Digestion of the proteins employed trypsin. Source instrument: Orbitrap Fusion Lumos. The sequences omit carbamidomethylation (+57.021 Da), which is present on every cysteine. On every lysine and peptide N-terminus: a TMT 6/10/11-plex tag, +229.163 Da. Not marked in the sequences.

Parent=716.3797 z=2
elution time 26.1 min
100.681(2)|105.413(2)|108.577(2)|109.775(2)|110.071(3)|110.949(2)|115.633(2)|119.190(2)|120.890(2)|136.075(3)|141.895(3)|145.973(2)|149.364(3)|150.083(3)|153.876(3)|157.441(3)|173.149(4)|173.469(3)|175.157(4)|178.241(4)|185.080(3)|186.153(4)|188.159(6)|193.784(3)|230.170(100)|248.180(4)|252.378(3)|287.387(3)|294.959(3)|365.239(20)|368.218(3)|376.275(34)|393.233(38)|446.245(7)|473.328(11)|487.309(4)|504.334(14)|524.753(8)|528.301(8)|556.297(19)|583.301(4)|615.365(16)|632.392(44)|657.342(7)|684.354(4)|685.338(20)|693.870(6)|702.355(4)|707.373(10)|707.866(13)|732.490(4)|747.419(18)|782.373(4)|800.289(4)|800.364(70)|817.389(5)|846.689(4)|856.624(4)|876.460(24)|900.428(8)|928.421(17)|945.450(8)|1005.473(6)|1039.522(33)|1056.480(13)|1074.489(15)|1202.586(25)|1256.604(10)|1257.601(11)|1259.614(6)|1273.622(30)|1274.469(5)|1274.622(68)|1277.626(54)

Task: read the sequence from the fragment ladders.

A neutral mass of 1430.745 Da follows from the precursor at m/z 716.3797 with charge 2+.

y series, C-terminal end first, starting from the mass of water plus a proton (19.018):
y1 376.275: +357.257 = K(+229.16)
y2 504.334: +128.059 = Q
y3 632.392: +128.058 = Q
y4 747.419: +115.027 = D
y5 876.460: +129.041 = E
y6 1039.522: +163.062 = Y
Difference between MH+ and the last y ion: 392.23 = Y with the terminal +229.16

The b-ion series, read from the N-terminus, with a start of 1.007 (one proton):
b1 393.233: +392.226 = Y with the terminal +229.16
b2 556.297: +163.064 = Y
b3 685.338: +129.041 = E
b4 800.364: +115.026 = D
b5 928.421: +128.057 = Q
b6 1056.480: +128.059 = Q
Last b -> MH+ - H2O (whole peptide): 357.26 = K(+229.16)

The spectrum matches YYEDQQK, whose calculated mass is 1430.745 Da.

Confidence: 0.99
Peak labels:
136.08 imm(Y)
230.17 cleaved tag
365.24 a1
376.28 y1
393.23 b1
487.31 y2-NH3
504.33 y2
528.30 a2
556.30 b2
615.37 y3-NH3
632.39 y3
657.34 a3
685.34 b3
707.37 parent-H2O^2+
707.87 parent-NH3^2+
747.42 y4
800.36 b4
876.46 y5
900.43 a5
928.42 b5
1039.52 y6
1056.48 b6